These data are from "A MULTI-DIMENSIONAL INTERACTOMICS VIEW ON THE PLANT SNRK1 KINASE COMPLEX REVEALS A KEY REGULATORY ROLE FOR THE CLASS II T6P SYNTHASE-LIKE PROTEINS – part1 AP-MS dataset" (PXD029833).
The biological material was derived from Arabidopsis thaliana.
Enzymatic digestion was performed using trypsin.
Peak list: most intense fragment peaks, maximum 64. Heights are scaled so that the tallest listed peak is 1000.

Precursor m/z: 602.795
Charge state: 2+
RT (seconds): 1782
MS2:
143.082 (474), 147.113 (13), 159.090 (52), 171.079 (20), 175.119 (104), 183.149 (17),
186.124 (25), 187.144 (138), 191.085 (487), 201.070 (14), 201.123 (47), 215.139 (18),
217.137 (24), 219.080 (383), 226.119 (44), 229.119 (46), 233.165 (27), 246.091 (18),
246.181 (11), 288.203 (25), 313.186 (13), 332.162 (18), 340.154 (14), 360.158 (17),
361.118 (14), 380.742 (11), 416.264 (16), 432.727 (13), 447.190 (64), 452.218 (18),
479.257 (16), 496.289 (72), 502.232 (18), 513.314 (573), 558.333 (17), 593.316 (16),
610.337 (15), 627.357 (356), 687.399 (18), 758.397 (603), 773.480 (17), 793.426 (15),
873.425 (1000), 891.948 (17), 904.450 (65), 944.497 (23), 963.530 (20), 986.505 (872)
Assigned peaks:
y1	175.12
y2	288.20
y3	416.26
y4	513.31
y5	627.36
y6	758.40
y7	873.43
y8	986.51
b2	219.08
b3	332.16
b4	447.19
y4-NH3	496.29
y5-NH3	610.34
b2-H2O	201.07
a2	191.09
int. LD-CO	201.12
int. PQ	226.12
int. LD	229.12
int. MN	246.09
int. MLD	360.16
int. DMN	361.12
Top hit: SMLDMNPQLR
Certainty: near certain, 99%
Molecular formula: C49H85N15O16S2 | Intensity explained: 81% | Stretches of unproven order: S1-M2